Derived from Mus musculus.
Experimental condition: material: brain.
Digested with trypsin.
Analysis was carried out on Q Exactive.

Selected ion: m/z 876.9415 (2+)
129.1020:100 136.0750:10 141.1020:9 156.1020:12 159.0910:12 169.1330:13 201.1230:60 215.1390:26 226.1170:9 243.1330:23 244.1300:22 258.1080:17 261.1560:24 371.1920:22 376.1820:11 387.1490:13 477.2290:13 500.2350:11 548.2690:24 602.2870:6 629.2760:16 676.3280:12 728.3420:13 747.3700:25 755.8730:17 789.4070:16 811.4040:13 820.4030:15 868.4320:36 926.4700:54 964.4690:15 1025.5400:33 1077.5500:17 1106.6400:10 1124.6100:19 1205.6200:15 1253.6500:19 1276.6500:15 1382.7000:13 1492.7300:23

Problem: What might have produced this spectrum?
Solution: LEQEEVVHLQATDKN, probability 0.99

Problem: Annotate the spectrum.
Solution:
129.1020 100 n/a
136.0750 10 n/a
141.1020 9 n/a
156.1020 12 n/a
159.0910 12 n/a
169.1330 13 n/a
201.1230 60 n/a
215.1390 26 a2
226.1170 9 n/a
243.1330 23 b2
244.1300 22 y2-NH3
258.1080 17 internal EQ
261.1560 24 y2
371.1920 22 b3
376.1820 11 y3
387.1490 13 internal EQE
477.2290 13 y4
500.2350 11 b4
548.2690 24 y5
602.2870 6 n/a
629.2760 16 b5
676.3280 12 y6
728.3420 13 b6
747.3700 25 y13-NH3²⁺
755.8730 17 y13²⁺
789.4070 16 y7
811.4040 13 y14-H2O²⁺
820.4030 15 y14²⁺
868.4320 36 p-NH3²⁺
926.4700 54 y8
964.4690 15 b8
1025.5400 33 y9
1077.5500 17 b9
1106.6400 10 n/a
1124.6100 19 y10
1205.6200 15 b10
1253.6500 19 y11
1276.6500 15 b11
1382.7000 13 y12
1492.7300 23 b13

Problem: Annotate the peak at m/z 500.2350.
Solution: Peak m/z 500.2350 -> b4: the first 4 residues (LEQE), charge 1+.

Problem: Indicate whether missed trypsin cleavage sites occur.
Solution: After K14; 1 in total.

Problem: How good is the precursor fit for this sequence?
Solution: Since the calculated m/z is 876.9418, the error works out to -0.3 ppm.